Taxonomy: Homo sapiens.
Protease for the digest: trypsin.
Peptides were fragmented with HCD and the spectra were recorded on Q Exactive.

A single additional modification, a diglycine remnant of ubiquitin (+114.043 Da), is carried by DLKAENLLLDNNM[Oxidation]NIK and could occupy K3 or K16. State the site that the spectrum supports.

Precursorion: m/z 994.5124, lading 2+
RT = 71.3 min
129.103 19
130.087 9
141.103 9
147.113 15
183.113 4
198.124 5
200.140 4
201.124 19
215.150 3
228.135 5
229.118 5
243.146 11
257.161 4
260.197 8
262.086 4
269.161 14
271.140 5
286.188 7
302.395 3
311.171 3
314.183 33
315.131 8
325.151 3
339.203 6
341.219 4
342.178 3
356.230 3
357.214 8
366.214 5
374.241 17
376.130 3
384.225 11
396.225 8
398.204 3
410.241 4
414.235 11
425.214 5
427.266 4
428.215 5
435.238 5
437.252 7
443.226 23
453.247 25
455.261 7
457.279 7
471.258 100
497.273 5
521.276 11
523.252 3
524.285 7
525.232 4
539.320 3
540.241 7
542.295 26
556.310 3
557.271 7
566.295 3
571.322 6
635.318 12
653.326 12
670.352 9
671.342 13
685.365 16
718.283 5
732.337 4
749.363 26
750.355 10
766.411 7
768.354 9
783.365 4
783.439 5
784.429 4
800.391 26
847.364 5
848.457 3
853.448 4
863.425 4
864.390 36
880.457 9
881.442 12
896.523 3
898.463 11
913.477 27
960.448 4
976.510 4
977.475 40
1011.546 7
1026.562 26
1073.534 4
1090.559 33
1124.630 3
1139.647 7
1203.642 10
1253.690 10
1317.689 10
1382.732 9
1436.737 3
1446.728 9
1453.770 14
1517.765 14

K3 carries the modification: DLK[GG]AENLLLDNNM[Oxidation]NIK. The site that agrees with y7 at 864.390, y8 at 977.475 and y9 at 1090.559 is K3 and not K16.

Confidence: very strong
Matched peaks:
471.258 → b3
977.475 → y8
864.390 → y7
1090.559 → y9
314.183 → internal K[GG]A
913.477 → y8-CH4SO
1026.562 → y9-CH4SO
749.363 → y6
542.295 → b4
800.391 → y7-CH4SO
453.247 → b3-H2O
443.226 → internal K[GG]AE
129.103 → y1-H2O
201.124 → a2
374.241 → y3
685.365 → y6-CH4SO
147.113 → y1
1517.765 → y13
1453.770 → y13-CH4SO
671.342 → b5
881.442 → b7-NH3
653.326 → b5-H2O
635.318 → y5
898.463 → b7
521.276 → y4
1203.642 → y10
1317.689 → y11
1253.690 → y11-CH4SO
130.087 → y1-NH3
880.457 → y14 2+
768.354 → b6-NH3
1382.732 → y12-CH4SO
1446.728 → y12
315.131 → internal AEN
260.197 → y2
357.214 → y3-NH3
557.271 → internal K[GG]AEN
1139.647 → y10-CH4SO
1011.546 → b8
524.285 → b4-H2O
457.279 → y4-CH4SO
286.188 → internal K[GG]A-CO
571.322 → y5-CH4SO
228.135 → internal NL
497.273 → b8-H2O 2+
229.118 → b2
428.215 → internal AENL
425.214 → internal K[GG]AE-H2O
847.364 → y7-NH3
732.337 → y6-NH3
200.140 → internal NL-CO
427.266 → internal LK[GG]A
1073.534 → y9-NH3
262.086 → internal NM[Oxidation]
341.219 → internal NLL
960.448 → y8-NH3
376.130 → internal NNM[Oxidation]
356.230 → y3-H2O
1124.630 → b9
848.457 → y14-CH4SO 2+
556.310 → internal LK[GG]AE